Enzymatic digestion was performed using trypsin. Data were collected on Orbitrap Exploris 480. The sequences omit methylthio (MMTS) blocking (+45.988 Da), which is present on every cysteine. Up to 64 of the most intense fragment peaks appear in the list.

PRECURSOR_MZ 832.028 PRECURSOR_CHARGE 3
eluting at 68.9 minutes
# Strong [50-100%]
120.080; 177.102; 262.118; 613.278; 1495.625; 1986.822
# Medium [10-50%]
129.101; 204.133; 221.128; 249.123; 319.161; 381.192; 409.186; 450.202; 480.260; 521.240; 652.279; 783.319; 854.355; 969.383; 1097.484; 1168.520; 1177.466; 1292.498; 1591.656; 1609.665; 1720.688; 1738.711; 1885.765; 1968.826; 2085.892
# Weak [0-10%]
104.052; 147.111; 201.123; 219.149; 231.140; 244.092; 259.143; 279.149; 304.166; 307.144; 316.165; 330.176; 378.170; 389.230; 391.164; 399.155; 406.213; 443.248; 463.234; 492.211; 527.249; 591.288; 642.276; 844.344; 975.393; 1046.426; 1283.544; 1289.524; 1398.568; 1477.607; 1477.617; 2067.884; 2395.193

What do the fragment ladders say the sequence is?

The neutral mass is 2493.062 Da for the 3+ precursor at m/z 832.028.

y series read C-terminus first; origin at water plus a proton (19.018):
y1 147.111: +128.093 = K
y2 204.133: +57.022 = G
y3 319.161: +115.028 = possibly D
y4 450.202: +131.041 = M
y5 521.240: +71.038 = A
y6 652.279: +131.039 = M
y7 783.319: +131.040 = M
y8 854.355: +71.036 = A
y9 969.383: +115.028 = D
y10 1097.484: +128.101 = K
y11 1168.520: +71.036 = A
y12 1283.544: +115.024 = D
y13 1398.568: +115.024 = D
y14 1495.625: +97.057 = P
y15 1609.665: +114.040 = N
y16 1738.711: +129.046 = E
y17 1885.765: +147.054 = F
y18 1986.822: +101.057 = T
y19 2085.892: +99.070 = V
Last y -> MH+ (whole peptide): 408.18 = a gap of unknown composition

Start at 1.007 (a proton) and follow the b series from the N-terminus:
b? 262.118: +261.111 = tentatively F + N, order unknown
b? 409.186: +147.068 = F

Result: <gap 261.111>FVTFENPDDAKDAMMAM<gap 115.028>GK, incomplete where a mass is shown.

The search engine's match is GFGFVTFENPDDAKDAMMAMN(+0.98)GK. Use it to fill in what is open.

261.111 Da is GFG, whose residues add up to 261.111.
115.028 Da is N(+0.98), whose residues add up to 115.027.
The peptide's calculated mass is 2493.065 Da.

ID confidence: 99%
What each peak is:
147.111  y1+
204.133  y2+
319.161  y3+
450.202  y4+
521.240  y5+
652.279  y6+
783.319  y7+
854.355  y8+
969.383  y9+
1097.484  y10+
1168.520  y11+
1283.544  y12+
642.276  y12++
1398.568  y13+
1495.625  y14+
1609.665  y15+
1738.711  y16+
1885.765  y17+
1986.822  y18+
2085.892  y19+
262.118  b3+
409.186  b4+
129.101  y1-H2O+
1477.607  y14-H2O+
1591.656  y15-H2O+
1720.688  y16-H2O+
1968.826  y18-H2O+
2067.884  y19-H2O+
591.288  b6-H2O+
177.102  a2+
381.192  a4+
201.123  internal VT
221.128  internal TF-CO
244.092  internal EN
249.123  internal TF
304.166  internal GFV
391.164  internal FEN
492.211  internal TFEN
527.249  internal PDDAK
104.052  immonium M
120.080  immonium F